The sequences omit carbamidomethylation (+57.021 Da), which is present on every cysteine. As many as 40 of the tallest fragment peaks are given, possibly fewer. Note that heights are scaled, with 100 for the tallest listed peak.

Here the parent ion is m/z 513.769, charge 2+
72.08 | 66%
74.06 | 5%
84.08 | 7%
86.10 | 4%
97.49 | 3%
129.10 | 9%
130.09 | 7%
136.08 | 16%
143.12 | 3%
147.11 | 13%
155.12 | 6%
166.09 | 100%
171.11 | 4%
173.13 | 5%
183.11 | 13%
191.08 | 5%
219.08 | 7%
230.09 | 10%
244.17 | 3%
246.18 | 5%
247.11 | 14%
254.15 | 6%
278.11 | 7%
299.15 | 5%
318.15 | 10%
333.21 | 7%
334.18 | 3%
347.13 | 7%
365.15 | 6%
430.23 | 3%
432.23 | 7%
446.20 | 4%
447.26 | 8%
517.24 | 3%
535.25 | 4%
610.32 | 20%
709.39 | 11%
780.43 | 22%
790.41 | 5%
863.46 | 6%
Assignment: VM[Oxidation]AVYNSVK
Confidence: 99%
Also possible: none
Chemical formula: C45H75N11O14S | Calculated monoisotopic mass: 1025.5216 Da | Matched intensity: 64% | Backbone bonds with an ion: 7 of 8 | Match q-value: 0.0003 | Order taken from the database: V1-M2
Peak identities:
72.08	Imm-V
84.08	Imm-K-NH3
129.10	y1-H2O
130.09	y1-NH3
136.08	Imm-Y
143.12	int AV-CO
147.11	y1
171.11	int AV
183.11	b2-CH4SO
191.08	int M[Oxidation]A-CO
219.08	int M[Oxidation]A
246.18	y2
247.11	b2
254.15	b3-CH4SO
278.11	int YN
318.15	b3
333.21	y3
334.18	int AVY
347.13	int YNS-H2O
365.15	int YNS
430.23	y4-NH3
447.26	y4
610.32	y5
709.39	y6
780.43	y7
863.46	y8-CH4SO

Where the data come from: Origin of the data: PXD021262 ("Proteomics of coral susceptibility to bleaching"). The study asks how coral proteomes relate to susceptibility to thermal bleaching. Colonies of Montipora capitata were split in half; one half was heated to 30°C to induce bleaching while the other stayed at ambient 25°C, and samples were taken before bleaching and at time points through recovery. Recorded for this sample: organism: Montipora capitata; material: coral tissue and skeletal matrix. Proteins were cut into peptides with trypsin. Measured on Q Exactive (HCD).